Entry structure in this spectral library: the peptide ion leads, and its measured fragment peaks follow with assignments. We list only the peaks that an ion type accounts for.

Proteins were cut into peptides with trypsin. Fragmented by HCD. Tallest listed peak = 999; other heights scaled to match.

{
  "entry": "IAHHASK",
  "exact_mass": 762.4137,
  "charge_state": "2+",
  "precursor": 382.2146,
  "Mz": [84.082, 86.097, 101.108, 110.072, 129.102, 130.087, 147.113, 157.134, 181.109, 185.129, 209.104, 216.134, 234.146, 247.131, 275.125, 278.124, 281.147, 290.154, 296.136, 304.178, 305.183, 316.667, 322.188, 325.673, 346.162, 373.210, 417.201, 424.230, 431.254, 433.197, 442.242, 459.248, 530.284, 561.287, 579.301, 599.304, 617.323, 632.327, 650.337],
  "I": [227, 999, 24, 292, 184, 118, 132, 195, 40, 86, 225, 25, 85, 19, 149, 23, 23, 222, 43, 18, 44, 27, 77, 220, 77, 28, 31, 57, 26, 23, 218, 27, 29, 16, 126, 14, 12, 21, 141],
  "assignment": ["imm. K-NH3", "imm. L/I", "imm. K", "imm. H", "y1-H2O", "y1-NH3", "y1", "a2", "internal-AH-CO", "b2", "internal-AH", "y2-H2O", "y2", "internal-HH-CO", "internal-HH", "internal-HAS-H2O", "y5-H2O++", "y5++", "internal-HAS", "b3-H2O", "y3", "y6-H2O++", "b3", "y6++", "internal-AHH", "precursor-H2O++", "internal-AHHA", "y4-H2O", "a4", "internal-HHAS", "y4", "b4", "b5", "y5-H2O", "y5", "b6-H2O", "b6", "y6-H2O", "y6"]
}
Posterior probability: 99%

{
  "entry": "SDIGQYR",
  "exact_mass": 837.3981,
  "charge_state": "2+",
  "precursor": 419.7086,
  "Mz": [60.045, 84.045, 86.097, 88.040, 136.076, 175.071, 175.119, 203.066, 523.263, 636.344],
  "I": [18, 24, 999, 16, 81, 14, 36, 13, 51, 18],
  "assignment": ["a1", "imm. Q-NH3", "imm. L/I", "imm. D", "imm. Y", "a2", "y1", "b2", "y4", "y5"]
}
Posterior probability: 85%

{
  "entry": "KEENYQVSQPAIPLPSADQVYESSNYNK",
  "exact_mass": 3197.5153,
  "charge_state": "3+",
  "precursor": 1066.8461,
  "Mz": [238.119, 244.093, 256.129, 261.156, 282.181, 292.131, 297.157, 371.156, 424.221, 446.214, 489.739, 499.214, 553.757, 598.284, 602.281, 625.298, 637.808, 664.294, 712.326, 775.329, 792.351, 801.359, 841.366, 874.402, 891.418, 906.431, 961.428, 978.448, 1004.431, 1089.496, 1090.496, 1103.506, 1106.511, 1145.570, 1231.542, 1257.594, 1274.609, 1346.587, 1359.684, 1370.652, 1387.681, 1417.617, 1584.709, 1597.824, 1601.709, 1811.839],
  "I": [101, 68, 114, 187, 251, 91, 120, 370, 79, 156, 71, 231, 75, 203, 143, 188, 108, 86, 247, 109, 422, 988, 205, 185, 379, 240, 109, 198, 579, 96, 117, 215, 883, 103, 201, 191, 458, 236, 100, 112, 752, 149, 130, 100, 999, 928],
  "assignment": ["internal-PSA-H2O", "internal-EN", "internal-PSA", "y2", "internal-PAI", "internal-YQ", "internal-QPA", "internal-PSAD", "y3", "b7++", "b8++", "internal-PSADQ", "b9++", "internal-PSADQV", "b10++", "y5", "b11++", "b5", "y6", "b6-NH3", "b6", "y14++", "y7", "b7-NH3", "b7", "y16++", "b8-NH3", "b8", "y8", "b9-NH3", "b9-NH3 13C", "y9", "b9", "y21-H2O++", "y10", "b11-NH3", "b11", "y11", "a12", "b12-NH3", "b12", "y12", "y14-NH3", "b14", "y14", "y16"]
}
Posterior probability: 99%

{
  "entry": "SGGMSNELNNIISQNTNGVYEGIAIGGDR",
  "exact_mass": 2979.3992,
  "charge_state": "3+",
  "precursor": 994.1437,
  "Mz": [216.099, 228.135, 273.120, 293.114, 330.141, 342.177, 347.169, 350.135, 357.176, 387.163, 404.189, 431.192, 455.262, 517.275, 588.311, 645.231, 646.214, 663.237, 701.401, 758.417, 776.325, 873.347, 887.460, 890.371, 987.388, 1004.421, 1050.523, 1099.487, 1100.475, 1117.496, 1149.585, 1206.612, 1213.557, 1230.580, 1320.652, 1421.715, 1535.744, 1733.817, 1750.842],
  "I": [141, 75, 41, 50, 74, 95, 62, 49, 41, 107, 529, 46, 49, 256, 500, 57, 100, 92, 46, 599, 91, 57, 352, 52, 97, 107, 999, 58, 121, 187, 100, 331, 78, 107, 211, 107, 81, 66, 75],
  "assignment": ["internal-SQ", "internal-LN", "y2-NH3", "internal-YE", "y3-NH3", "internal-LNN", "y3", "internal-YEG", "internal-NEL", "y4-NH3", "y4", "internal-SQNT", "internal-LNNI", "y5", "y6", "b7-H2O", "b7-NH3", "b7", "y7", "y8", "b8", "b9-NH3", "y9", "b9", "b10-NH3", "b10", "y10", "b11-H2O", "b11-NH3", "b11", "y11", "y12", "b12-NH3", "b12", "y13", "y14", "y15", "y17-NH3", "y17"]
}
Posterior probability: 99%